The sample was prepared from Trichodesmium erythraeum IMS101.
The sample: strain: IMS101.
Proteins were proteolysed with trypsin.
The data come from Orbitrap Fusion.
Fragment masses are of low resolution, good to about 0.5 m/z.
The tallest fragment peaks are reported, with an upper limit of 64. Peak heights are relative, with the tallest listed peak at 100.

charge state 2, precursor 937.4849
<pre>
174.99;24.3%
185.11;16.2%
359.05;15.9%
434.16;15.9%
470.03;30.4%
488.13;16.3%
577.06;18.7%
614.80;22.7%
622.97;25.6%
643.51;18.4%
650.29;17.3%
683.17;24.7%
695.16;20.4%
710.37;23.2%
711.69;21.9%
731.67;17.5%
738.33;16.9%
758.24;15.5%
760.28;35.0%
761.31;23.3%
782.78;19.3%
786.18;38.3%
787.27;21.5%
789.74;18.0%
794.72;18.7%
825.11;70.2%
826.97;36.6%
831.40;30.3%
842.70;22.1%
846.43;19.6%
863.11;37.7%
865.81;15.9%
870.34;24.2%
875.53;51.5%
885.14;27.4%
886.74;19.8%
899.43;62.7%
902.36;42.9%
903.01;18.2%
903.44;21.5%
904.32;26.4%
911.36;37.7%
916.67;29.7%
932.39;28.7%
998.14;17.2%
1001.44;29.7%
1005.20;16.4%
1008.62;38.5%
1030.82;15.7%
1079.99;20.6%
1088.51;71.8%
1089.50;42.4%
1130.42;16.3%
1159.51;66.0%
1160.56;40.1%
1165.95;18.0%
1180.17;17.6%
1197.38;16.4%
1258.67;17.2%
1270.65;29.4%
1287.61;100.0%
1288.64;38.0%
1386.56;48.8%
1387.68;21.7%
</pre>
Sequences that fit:
- GDVSEVQASVAAGIESAKR 0.99
Modifications: none
Mass error: +0.6 ppm
Bonds covered: 10 of 18
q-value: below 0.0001
Order taken from the database: G1-S4, G13-K18
Annotated peaks:
174.99 y1+
359.05 b4+
470.03 b5-H2O+
488.13 b5+
758.24 a8+ or y15++
760.28 y7+
786.18 b8+
787.27 b8+ isotope
831.40 y8+
902.36 y9+
1001.44 y10+
1088.51 y11+
1089.50 y11+ isotope
1159.51 y12+
1160.56 y12+ isotope
1287.61 y13+
1288.64 y13+ isotope
1386.56 y14+
1387.68 y14+ isotope